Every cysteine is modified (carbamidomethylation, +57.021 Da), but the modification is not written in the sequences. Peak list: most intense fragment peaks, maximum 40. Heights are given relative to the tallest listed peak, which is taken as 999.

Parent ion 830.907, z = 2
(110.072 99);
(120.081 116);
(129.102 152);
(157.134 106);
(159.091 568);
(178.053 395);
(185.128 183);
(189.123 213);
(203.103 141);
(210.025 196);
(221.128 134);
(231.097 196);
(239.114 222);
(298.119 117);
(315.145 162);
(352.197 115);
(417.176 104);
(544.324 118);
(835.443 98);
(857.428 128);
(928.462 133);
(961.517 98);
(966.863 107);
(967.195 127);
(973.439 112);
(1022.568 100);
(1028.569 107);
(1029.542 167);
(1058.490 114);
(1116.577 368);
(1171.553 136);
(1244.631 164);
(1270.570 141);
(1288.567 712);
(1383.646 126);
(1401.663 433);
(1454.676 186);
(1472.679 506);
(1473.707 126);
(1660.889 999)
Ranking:
#1 TEWQSGQRWELALG (99%)
Modified residues: none
Calculated mass: 1659.8005 Da
Source protein: Apolipoprotein E (APOE, P02649)
Location: 36-49
Neutral mass: 1659.799 Da
Residues the ladder does not order: T1-E2, G6-R8, W9-E10, L13-G14
Interpreted peaks:
(110.072 99) <unassigned>;
(120.081 116) <unassigned>;
(129.102 152) <unassigned>;
(157.134 106) <internal-LA-CO>;
(159.091 568) <W immonium>;
(178.053 395) <unassigned>;
(185.128 183) <internal-LA>;
(189.123 213) <y2>;
(203.103 141) <a2>;
(210.025 196) <unassigned>;
(221.128 134) <unassigned>;
(231.097 196) <b2>;
(239.114 222) <unassigned>;
(298.119 117) <unassigned>;
(315.145 162) <internal-WQ>;
(352.197 115) <unassigned>;
(417.176 104) <b3>;
(544.324 118) <unassigned>;
(835.443 98) <unassigned>;
(857.428 128) <unassigned>;
(928.462 133) <unassigned>;
(961.517 98) <unassigned>;
(966.863 107) <unassigned>;
(967.195 127) <unassigned>;
(973.439 112) <b8>;
(1022.568 100) <unassigned>;
(1028.569 107) <unassigned>;
(1029.542 167) <y9>;
(1058.490 114) <unassigned>;
(1116.577 368) <y10>;
(1171.553 136) <unassigned>;
(1244.631 164) <y11>;
(1270.570 141) <b10-H2O>;
(1288.567 712) <b10>;
(1383.646 126) <b11-H2O>;
(1401.663 433) <b11>;
(1454.676 186) <b12-H2O>;
(1472.679 506) <b12>;
(1473.707 126) <unassigned>;
(1660.889 999) <unassigned>

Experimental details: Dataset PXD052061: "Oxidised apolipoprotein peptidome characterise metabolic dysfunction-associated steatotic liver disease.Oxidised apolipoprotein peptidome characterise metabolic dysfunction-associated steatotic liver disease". Sample origin: Homo sapiens. Serum from patients with biopsy-confirmed metabolic dysfunction-associated steatotic liver disease (MASLD) and matched healthy controls was profiled by untargeted low molecular weight proteomics and peptidomics. The goal was to find circulating peptides, especially oxidised apolipoprotein fragments, that distinguish MASLD from controls and relate to disease stage and metabolic features. Recorded for this sample: material: serum. Keep in mind that nobody digested this sample with a protease before measuring it. Instrument used: Q Exactive.